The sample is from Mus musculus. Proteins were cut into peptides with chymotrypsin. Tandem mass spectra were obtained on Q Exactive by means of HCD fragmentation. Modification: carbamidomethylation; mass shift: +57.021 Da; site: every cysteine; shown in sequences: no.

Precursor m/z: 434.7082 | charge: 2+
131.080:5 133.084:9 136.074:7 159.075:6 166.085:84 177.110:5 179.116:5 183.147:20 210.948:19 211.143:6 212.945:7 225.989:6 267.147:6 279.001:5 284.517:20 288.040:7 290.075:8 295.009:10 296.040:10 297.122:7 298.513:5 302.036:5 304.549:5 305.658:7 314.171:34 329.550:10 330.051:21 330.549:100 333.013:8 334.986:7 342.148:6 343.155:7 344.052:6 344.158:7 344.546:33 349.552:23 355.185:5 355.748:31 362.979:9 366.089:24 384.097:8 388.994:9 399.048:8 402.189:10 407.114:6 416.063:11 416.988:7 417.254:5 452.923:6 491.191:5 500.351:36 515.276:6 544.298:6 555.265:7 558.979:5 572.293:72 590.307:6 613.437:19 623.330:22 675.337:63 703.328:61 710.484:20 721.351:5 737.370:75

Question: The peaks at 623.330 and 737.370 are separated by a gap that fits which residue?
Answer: Gap 114.040: asparagine (N), residue mass 114.043.

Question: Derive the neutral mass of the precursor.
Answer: It comes to 867.402 Da, via (m/z − 1.00728) × 2.

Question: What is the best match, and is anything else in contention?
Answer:
1) MNRLGMF [very strong, 99%]

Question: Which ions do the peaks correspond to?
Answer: 166.085: y1, 297.122: y2, 402.189: b3, 515.276: b4, 544.298: a5, 555.265: b5-NH3, 572.293: b5, 623.330: y5, 675.337: a6, 703.328: b6, 737.370: y6

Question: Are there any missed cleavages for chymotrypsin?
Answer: Missed sites: 1, after L4.

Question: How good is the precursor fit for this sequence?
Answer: By calculation the m/z is 434.7120, which means an error of -8.8 ppm.

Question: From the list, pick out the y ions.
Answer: y1, y2, y5 and y6.

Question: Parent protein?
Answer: Alpha-1-antiproteinase (SERPINA1, P34955, Bos taurus), residues 243 to 249.